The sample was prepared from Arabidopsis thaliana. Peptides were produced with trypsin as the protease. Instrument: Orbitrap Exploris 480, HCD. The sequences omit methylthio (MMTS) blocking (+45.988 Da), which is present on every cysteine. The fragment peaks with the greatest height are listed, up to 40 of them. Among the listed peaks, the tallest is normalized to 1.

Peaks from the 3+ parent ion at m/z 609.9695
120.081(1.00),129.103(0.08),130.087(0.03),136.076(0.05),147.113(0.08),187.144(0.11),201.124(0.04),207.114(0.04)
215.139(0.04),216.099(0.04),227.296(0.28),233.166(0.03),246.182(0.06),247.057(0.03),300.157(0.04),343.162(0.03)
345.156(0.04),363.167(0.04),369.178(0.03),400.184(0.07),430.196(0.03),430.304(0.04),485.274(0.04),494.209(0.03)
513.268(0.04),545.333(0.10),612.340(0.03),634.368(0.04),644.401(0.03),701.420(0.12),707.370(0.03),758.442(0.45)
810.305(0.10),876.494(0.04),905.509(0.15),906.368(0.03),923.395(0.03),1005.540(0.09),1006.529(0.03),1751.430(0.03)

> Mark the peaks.
147.113 y1+ | 246.182 y2+ | 430.304 y4+ | 545.333 y5+ | 644.401 y6+ | 701.420 y7+ | 758.442 y8+ | 905.509 y9+ | 363.167 b3+ | 494.209 b4+ | 810.305 b7+ | 923.395 b8+ | 129.103 y1-H2O+ | 130.087 y1-NH3+ | 345.156 b3-H2O+ | 906.368 b8-NH3+ | 207.114 a2+ | 216.099 internal SQ | 300.157 internal DAI | 343.162 internal GVDA | 430.196 internal NSDL | 120.081 immonium F

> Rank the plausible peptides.
  FSQMNSDLFGGVDAIVK 99%

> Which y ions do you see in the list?
y1, y2, y4, y5, y6, y7, y8 and y9.

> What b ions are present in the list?
b3, b4, b7 and b8.